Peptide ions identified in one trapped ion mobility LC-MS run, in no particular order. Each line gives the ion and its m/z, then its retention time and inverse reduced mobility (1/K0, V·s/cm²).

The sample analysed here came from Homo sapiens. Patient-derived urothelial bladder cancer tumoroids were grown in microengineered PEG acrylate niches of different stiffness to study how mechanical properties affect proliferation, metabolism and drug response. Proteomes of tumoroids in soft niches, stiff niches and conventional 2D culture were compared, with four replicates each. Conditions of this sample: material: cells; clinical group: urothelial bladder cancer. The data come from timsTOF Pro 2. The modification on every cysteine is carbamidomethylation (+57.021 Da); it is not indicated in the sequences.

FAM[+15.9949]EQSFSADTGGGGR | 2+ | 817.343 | 16.0 min | 0.981
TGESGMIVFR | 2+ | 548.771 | 26.5 min | 0.845
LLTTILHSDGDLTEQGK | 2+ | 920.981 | 27.6 min | 1.120
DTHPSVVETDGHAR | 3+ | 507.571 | 7.6 min | 0.801
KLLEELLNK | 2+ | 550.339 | 26.7 min | 0.842
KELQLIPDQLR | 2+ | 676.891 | 27.9 min | 0.945
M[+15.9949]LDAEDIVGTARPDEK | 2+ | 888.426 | 23.3 min | 1.088
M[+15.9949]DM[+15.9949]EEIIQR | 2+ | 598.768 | 13.4 min | 0.862
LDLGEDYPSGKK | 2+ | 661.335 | 15.9 min | 0.919
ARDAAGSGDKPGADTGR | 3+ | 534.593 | 4.9 min | 0.770
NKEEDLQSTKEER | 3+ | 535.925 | 5.9 min | 0.793
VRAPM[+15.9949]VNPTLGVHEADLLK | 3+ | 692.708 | 26.7 min | 0.965
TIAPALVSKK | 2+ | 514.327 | 13.2 min | 0.848
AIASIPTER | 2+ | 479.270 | 16.6 min | 0.794
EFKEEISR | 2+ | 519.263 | 10.4 min | 0.811
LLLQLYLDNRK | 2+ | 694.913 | 33.2 min | 0.995
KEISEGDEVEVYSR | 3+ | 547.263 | 14.8 min | 0.813
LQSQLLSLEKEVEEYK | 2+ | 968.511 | 35.0 min | 1.197
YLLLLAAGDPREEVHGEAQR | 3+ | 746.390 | 30.7 min | 0.981
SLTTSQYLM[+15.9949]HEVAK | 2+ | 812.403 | 18.8 min | 1.055
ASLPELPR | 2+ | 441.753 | 23.5 min | 0.758
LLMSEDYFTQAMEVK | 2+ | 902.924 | 37.5 min | 1.108
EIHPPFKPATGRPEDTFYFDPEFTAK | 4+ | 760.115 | 32.1 min | 1.001
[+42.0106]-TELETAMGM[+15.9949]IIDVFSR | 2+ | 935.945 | 42.4 min | 1.187
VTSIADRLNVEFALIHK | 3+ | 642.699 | 34.1 min | 0.894
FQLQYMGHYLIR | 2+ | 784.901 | 33.6 min | 1.079
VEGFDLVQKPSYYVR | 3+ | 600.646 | 29.9 min | 0.841
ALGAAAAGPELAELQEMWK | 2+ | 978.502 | 41.3 min | 1.133
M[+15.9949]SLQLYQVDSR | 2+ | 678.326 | 23.7 min | 0.934
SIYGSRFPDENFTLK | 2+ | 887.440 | 29.6 min | 1.106
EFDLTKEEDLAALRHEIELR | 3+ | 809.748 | 33.6 min | 1.035
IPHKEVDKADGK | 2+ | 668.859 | 5.1 min | 0.926
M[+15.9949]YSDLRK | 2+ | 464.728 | 6.6 min | 0.776
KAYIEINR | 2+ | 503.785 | 11.7 min | 0.806
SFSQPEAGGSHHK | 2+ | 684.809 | 5.9 min | 0.922
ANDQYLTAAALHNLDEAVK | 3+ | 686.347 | 33.4 min | 0.955
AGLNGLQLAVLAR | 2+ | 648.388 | 36.2 min | 0.935
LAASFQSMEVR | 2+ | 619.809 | 25.1 min | 0.887
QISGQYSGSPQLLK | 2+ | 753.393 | 21.7 min | 1.012
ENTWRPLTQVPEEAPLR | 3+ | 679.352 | 29.8 min | 0.931
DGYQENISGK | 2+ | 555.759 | 10.3 min | 0.832
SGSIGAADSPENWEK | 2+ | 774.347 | 19.7 min | 0.967
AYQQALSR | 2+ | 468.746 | 9.6 min | 0.784